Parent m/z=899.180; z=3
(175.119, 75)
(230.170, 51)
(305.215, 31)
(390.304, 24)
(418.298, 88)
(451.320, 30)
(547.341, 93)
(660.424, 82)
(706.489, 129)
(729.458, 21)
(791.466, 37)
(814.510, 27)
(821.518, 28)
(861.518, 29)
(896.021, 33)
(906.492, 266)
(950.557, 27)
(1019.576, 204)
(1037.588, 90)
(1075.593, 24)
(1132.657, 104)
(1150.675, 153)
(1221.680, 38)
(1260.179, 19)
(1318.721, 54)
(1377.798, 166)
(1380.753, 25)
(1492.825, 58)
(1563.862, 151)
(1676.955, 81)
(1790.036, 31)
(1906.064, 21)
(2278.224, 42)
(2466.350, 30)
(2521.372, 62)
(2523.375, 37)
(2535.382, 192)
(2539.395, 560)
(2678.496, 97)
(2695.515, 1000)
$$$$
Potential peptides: {"(tmtpro)-LELMDIIADNILSEDK(tmtpro)VR": "almost certain, 99%"}
Modified residues: a TMTpro tag on the N-terminus and a TMTpro tag on K16
Cleavages seen: 15 of 17
Source protein: Vacuolar protein sorting-associated protein 33A (VPS33A, A0A9F2QW08)
Observed mass: 2694.518 Da
Peak labels: 175.119 (y1), 706.489 (y3), 821.518 (y4), 950.557 (y5), 1037.588 (y6), 1150.675 (y7), 1377.798 (y9), 1492.825 (y10), 1563.862 (y11), 1676.955 (y12), 1790.036 (y13), 2278.224 (y17), 418.298 (b1), 547.341 (b2), 660.424 (b3), 791.466 (b4), 906.492 (b5), 1019.576 (b6), 1132.657 (b7), 1318.721 (b9), 390.304 (a1), 2695.515 (precursor), 305.215 (intact tag)

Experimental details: Taxon: Python bivittatus. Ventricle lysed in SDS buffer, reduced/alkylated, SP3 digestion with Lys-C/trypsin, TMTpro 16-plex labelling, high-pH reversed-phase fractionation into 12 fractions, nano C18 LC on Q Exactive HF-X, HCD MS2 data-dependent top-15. Conditions of this sample: material: heart ventricle tissue; mixed: pooled feeding timepoints (TMT multiplex). Enzymatic digestion was performed using trypsin. Run on Q Exactive HF-X. Note that fragments of known charge are reported as if singly charged.